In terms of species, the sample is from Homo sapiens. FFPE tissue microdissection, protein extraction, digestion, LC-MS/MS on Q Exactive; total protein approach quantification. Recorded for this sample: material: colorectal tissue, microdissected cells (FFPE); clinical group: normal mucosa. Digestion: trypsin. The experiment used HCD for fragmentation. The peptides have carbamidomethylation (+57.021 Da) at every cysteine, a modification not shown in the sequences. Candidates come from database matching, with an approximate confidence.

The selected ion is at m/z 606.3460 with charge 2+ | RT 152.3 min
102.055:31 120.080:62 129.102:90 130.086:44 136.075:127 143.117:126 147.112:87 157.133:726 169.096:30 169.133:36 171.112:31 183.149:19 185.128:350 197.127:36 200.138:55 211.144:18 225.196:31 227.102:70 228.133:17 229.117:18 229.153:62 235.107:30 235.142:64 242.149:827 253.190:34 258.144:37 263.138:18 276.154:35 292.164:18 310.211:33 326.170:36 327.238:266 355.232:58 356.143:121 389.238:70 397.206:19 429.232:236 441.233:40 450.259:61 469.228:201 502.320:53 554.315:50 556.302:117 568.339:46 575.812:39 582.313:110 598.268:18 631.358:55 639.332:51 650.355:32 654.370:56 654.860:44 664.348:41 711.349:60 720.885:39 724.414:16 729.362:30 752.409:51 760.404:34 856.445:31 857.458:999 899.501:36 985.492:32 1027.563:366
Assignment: AIGLPEELIQ[Deamidated]K - almost certain, 99%
Matched intensity: 77%
Order taken from the database: A1-I2
What each peak is:
102.055 31 imm(E)
120.080 62 unassigned
129.102 90 y1-H2O
130.086 44 y1-NH3
136.075 127 unassigned
143.117 126 internal IG-CO
147.112 87 y1
157.133 726 a2
169.096 30 unassigned
169.133 36 unassigned
171.112 31 internal IG
183.149 19 internal LP-CO
185.128 350 b2
197.127 36 unassigned
200.138 55 unassigned
211.144 18 internal LP
225.196 31 unassigned
227.102 70 internal PE
228.133 17 unassigned
229.117 18 unassigned
229.153 62 unassigned
235.107 30 unassigned
235.142 64 unassigned
242.149 827 b3
253.190 34 unassigned
258.144 37 y2-H2O
263.138 18 unassigned
276.154 35 y2
292.164 18 unassigned
310.211 33 unassigned
326.170 36 unassigned
327.238 266 a4
355.232 58 b4
356.143 121 internal PEE
389.238 70 y3
397.206 19 internal GLPE
429.232 236 y7 2+
441.233 40 unassigned
450.259 61 unassigned
469.228 201 internal LPEE
502.320 53 y4
554.315 50 unassigned
556.302 117 unassigned
568.339 46 unassigned
575.812 39 unassigned
582.313 110 internal PEELI
598.268 18 unassigned
631.358 55 y5
639.332 51 unassigned
650.355 32 unassigned
654.370 56 unassigned
654.860 44 unassigned
664.348 41 unassigned
711.349 60 internal PEELIQ[Deamidated]
720.885 39 unassigned
724.414 16 unassigned
729.362 30 unassigned
752.409 51 unassigned
760.404 34 y6
856.445 31 unassigned
857.458 999 y7
899.501 36 unassigned
985.492 32 unassigned
1027.563 366 y9